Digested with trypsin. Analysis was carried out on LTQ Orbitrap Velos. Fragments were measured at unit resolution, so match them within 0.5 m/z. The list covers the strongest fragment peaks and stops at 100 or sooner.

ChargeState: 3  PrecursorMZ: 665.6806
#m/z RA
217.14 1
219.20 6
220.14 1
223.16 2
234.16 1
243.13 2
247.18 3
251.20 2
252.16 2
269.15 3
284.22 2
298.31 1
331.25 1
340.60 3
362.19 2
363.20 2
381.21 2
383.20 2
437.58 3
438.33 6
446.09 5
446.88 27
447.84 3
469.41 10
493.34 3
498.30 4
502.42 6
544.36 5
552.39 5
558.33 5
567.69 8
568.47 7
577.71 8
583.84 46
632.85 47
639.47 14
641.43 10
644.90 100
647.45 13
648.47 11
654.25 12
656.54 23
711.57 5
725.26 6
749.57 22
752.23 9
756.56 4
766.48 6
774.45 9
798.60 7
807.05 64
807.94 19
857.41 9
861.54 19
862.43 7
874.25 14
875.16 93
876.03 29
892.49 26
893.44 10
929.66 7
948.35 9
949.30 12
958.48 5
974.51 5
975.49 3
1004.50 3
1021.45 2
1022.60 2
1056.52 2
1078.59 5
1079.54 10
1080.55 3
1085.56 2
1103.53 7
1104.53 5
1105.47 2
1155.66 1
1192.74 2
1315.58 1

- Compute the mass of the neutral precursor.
  The calculation (m/z − 1.00728) × 3 returns 1994.020 Da.

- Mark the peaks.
  y2 +NK[Label:13C(6)15N(2)] 269.15, y4 +FQ 544.36, y7 +PDK[Label:13C(6)15N(2)] 892.49, y7++ 446.88, y8 +E 1021.45, y12++ 749.57, y13++ +D 807.05, y14++ +K[Label:13C(6)15N(2)] 875.16, y14+++ 583.84, y15++ +F 948.35, b2 +VF 247.18, b4 +K[Label:13C(6)15N(2)]D 498.30, b7 +FSE 861.54, b8 +L 974.51, b9 +E 1103.53, b9++ 552.39, y2-H2O 251.20, y8-NH3 1004.50, a2 219.20, b7 M+1 862.43, y7 M+1 893.44, b8 M+1 975.49, y8 M+1 1022.60, b9 M+1 1104.53

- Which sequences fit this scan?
  VFK[Label:13C(6)15N(2)]DFSELEPDK[Label:13C(6)15N(2)]FQNK[Label:13C(6)15N(2)] - confident

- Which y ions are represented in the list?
  y2, y4, y7, y8, y12, y13, y14 and y15.

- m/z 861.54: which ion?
  Peak m/z 861.54 -> b7: the first 7 residues (VFKDFSE), charge 1+.